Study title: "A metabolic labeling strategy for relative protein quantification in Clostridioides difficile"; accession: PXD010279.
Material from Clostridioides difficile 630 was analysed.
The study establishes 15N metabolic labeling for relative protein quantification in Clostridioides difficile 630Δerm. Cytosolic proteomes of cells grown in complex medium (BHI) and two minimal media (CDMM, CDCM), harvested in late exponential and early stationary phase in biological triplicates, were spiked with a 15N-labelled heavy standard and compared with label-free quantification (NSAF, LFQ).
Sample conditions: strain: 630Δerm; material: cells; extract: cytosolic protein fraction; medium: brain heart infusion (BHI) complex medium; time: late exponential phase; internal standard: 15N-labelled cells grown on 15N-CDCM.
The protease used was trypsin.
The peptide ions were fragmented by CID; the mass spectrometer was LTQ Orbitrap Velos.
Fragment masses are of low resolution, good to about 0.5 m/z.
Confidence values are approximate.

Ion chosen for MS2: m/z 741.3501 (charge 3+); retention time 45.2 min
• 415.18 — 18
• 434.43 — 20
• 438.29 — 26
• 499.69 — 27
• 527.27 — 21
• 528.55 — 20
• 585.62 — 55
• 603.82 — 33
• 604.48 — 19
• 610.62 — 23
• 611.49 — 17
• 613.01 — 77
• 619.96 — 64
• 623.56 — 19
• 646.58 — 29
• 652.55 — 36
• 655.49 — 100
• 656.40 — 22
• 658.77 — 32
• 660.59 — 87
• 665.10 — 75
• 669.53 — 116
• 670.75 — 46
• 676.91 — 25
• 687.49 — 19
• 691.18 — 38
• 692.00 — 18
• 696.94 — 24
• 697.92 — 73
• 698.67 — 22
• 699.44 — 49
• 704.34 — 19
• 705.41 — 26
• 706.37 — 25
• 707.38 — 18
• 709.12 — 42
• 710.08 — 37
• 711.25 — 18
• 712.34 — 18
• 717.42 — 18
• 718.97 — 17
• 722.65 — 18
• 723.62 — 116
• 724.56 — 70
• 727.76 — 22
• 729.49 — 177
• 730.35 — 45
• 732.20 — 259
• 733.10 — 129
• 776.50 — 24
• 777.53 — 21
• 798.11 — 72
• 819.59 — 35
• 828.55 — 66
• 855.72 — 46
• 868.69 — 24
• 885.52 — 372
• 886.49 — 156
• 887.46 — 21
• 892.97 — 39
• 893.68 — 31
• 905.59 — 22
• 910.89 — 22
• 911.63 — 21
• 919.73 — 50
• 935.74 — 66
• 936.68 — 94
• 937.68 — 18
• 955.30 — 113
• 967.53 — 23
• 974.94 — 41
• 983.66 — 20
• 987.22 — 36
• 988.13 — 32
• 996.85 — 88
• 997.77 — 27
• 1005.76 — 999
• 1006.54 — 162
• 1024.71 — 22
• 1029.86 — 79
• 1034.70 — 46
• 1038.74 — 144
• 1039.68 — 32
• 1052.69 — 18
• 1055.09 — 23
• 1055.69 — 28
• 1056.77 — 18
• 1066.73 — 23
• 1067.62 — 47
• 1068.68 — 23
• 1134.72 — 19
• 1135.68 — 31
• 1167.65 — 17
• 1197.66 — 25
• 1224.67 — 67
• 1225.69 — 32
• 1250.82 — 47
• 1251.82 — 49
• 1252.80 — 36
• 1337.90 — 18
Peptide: LVTAQDTHGEDGIGENFYQK
Assignment confidence: high, 99%
Competing matches: none close
Mods: none; Molecular formula: C96H144N26O35; Monoisotopic mass: 2221.0287 Da; Intensity explained: 46%; Bond coverage: 12 of 19; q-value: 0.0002; Stretches of unproven order: A4-D6, H8-D11, N16-F17, Y18-Q19
Labelled peaks: 438.29 y3 +YQK | 699.44 y5 +NF | 828.55 y6 +E | 885.52 y7 +G | 1055.69 y9 +GI | 798.11 y14^2 | 955.30 y17^2 +AQD | 1005.76 y18^2 +T | 1055.09 y19^2 +V | 729.49 b7 | 1167.65 b11 | 1224.67 b12 +G | 669.53 b13^2 +I | 1038.74 b19^2 | 905.59 b9-H2O | 660.59 b13-H2O^2 | 996.85 y18-H2O^2 or y18-NH3^2 | 730.35 b7+i | 886.49 y7+i | 1056.77 y9+i | 1225.69 b12+i